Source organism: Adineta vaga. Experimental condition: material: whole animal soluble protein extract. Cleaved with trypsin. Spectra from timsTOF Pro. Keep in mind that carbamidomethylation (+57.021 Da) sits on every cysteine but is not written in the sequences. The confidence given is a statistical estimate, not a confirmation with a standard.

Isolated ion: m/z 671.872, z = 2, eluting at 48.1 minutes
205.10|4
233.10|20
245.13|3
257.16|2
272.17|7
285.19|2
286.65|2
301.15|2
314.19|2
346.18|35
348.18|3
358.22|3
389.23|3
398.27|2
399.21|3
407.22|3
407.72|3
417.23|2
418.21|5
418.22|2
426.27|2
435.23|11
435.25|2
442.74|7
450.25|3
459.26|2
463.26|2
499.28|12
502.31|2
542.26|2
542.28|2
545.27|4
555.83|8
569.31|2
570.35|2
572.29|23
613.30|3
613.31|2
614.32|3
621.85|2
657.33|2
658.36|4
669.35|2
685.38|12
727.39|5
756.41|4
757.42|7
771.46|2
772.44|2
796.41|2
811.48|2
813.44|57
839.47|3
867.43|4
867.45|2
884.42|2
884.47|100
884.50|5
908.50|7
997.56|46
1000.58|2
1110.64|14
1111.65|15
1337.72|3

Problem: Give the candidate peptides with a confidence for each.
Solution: TMLIAGAIHYPR (very high)

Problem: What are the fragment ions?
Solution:
- 272.17: y2
- 435.23: y3
- 572.29: y4
- 685.38: y5
- 756.41: y6
- 813.44: y7
- 407.22: y7(2+)
- 884.47: y8
- 442.74: y8(2+)
- 997.56: y9
- 499.28: y9(2+)
- 1110.64: y10
- 555.83: y10(2+)
- 233.10: b2
- 346.18: b3
- 459.26: b4
- 658.36: b7
- 908.50: b9
- 417.23: y3-18
- 418.21: y3-17
- 796.41: y7-17
- 867.45: y8-17
- 569.31: b6-18
- 205.10: a2
- 245.13: int. ML
- 358.22: int. MLI
- 407.72: y7(2+)+i
- 1111.65: y10+i

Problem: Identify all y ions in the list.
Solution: y2, y3, y4, y5, y6, y7, y8, y9 and y10.

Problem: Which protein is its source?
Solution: Beta-galactosidase (EDS130_LOCUS10806, A0A813XNJ2, Adineta ricciae), residues 48 to 59; the same sequence is also encoded elsewhere (other genes: 9).

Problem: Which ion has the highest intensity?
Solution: The ion y8 accounts for m/z 884.47: the last 8 residues (AGAIHYPR), charge 1+.

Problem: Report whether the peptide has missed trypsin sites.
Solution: It has none.